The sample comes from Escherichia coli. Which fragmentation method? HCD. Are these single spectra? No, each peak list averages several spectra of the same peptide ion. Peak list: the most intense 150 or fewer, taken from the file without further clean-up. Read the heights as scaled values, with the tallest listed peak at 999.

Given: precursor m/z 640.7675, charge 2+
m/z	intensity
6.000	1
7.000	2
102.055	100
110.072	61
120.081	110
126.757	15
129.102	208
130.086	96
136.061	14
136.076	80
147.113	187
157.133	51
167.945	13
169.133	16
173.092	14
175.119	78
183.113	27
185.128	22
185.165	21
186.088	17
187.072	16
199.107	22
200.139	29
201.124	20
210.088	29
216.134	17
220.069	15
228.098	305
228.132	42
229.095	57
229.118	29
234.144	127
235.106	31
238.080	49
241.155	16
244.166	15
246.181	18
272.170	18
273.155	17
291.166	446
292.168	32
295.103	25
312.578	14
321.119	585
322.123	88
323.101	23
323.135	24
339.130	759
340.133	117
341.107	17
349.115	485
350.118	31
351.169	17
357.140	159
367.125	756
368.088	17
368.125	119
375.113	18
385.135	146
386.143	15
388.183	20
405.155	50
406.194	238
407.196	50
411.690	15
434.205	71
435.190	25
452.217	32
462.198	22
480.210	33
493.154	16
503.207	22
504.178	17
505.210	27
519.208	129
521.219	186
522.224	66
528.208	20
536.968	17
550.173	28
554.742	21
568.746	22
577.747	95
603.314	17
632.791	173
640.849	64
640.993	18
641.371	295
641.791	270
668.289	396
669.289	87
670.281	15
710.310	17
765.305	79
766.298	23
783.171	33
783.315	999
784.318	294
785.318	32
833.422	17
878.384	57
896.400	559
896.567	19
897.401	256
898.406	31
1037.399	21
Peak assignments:
  147.11 y1 +K
  234.14 y2 +S
  291.17 y3 +G
  406.19 y4 +D
  521.22 y5 +D
  668.29 y6 +F
  783.32 y7 +D
  896.40 y8 +I
  385.14 b4
  129.10 y1-H2O
  130.09 y1-NH3
  216.13 y2-H2O
  273.16 y3-H2O
  388.18 y4-H2O
  503.21 y5-H2O
  765.31 y7-H2O
  878.38 y8-H2O
  367.13 b4-H2O
  480.21 b5-H2O
  357.14 a4
  201.12 int(ID-CO)
  229.12 int(ID)
  375.11 int(DDGS)
  493.15 int(DFDD)
  120.08 Imm-F
  292.17 y3 M+1
  368.13 b4-H2O M+1
  386.14 b4 M+1
  407.20 y4 M+1
  522.22 y5 M+1
  669.29 y6 M+1
  766.30 y7-H2O M+1
  784.32 y7 M+1
  785.32 y7 M+2
  897.40 y8 M+1
  898.41 y8 M+2
Ranked matches:
1. E(-18.01)DGTIDFDDGSK (secure, 99%)
Elemental formula: C53H77N13O24; Calculated mass: 1279.5204 Da; Explained intensity: 55%; Protein match: Phosphoenolpyruvate carboxykinase (ATP) (pckA, P22259); Residues: 317-328; Species: Escherichia coli; Order not fixed by the main ion series: E1-T4